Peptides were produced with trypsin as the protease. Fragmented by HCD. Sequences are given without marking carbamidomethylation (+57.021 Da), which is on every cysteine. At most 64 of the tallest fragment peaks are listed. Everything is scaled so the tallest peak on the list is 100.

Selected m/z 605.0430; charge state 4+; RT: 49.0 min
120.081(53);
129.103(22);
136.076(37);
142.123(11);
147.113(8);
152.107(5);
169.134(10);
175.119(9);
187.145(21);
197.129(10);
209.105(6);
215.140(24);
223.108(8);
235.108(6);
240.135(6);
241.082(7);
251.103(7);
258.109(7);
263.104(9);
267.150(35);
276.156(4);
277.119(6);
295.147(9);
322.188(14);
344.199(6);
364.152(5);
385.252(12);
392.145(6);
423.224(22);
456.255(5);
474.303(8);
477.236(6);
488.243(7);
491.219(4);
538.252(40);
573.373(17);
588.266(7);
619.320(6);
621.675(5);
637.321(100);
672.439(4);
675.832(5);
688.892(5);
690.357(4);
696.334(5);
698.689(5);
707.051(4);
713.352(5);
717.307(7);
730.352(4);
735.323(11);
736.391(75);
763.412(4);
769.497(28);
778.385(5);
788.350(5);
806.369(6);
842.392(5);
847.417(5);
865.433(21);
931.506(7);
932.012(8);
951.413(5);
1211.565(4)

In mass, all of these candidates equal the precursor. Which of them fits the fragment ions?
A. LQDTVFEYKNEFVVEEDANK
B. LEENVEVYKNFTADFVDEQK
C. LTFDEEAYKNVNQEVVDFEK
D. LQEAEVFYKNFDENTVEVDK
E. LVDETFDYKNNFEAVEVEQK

C; LTFDEEAYKNVNQEVVDFEK. The b and y ion matches total 1 for A, 1 for B, 11 for C, 2 for D and 1 for E.

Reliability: 0.99
Ions assigned: {"y1": 147.113, "y2": 276.156, "y3": 423.224, "y4": 538.252, "y5": 637.321, "y6": 736.391, "y7": 865.433, "b2": 215.140, "b4": 477.236, "b6": 735.323, "b10": 1211.565, "y1-H2O": 129.103, "y7-H2O": 847.417, "y8-H2O²⁺": 488.243, "b2-H2O": 197.129, "b3-H2O": 344.199, "b5-H2O": 588.266, "b6-H2O": 717.307, "b7-H2O": 788.350, "b8-H2O": 951.413, "a2": 187.145, "int. AY": 235.108, "int. QE": 258.109, "int. FD": 263.104, "int. FE": 277.119, "int. TFD": 364.152, "int. FDE": 392.145, "int. KNVN": 456.255, "int. VDFE": 491.219, "Imm-F": 120.081, "Imm-Y": 136.076}